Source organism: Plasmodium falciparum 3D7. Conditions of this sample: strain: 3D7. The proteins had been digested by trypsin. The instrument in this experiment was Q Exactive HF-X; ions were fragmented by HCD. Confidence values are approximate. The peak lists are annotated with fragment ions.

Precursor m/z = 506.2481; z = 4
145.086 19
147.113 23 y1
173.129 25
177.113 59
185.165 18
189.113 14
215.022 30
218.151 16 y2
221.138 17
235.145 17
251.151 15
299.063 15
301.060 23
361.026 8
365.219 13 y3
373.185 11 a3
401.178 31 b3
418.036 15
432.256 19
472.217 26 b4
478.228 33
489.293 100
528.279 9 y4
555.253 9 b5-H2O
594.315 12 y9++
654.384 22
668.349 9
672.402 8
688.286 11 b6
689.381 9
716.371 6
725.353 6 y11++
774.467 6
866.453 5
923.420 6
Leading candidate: RDEATDFERFQVYFAK, 99%
Modifications: none
Calculated monoisotopic mass: 2020.9643 Da
Backbone bonds with an ion: 9 of 15
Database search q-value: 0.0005
Residues whose order the peaks leave open: R1-E3, E8-V12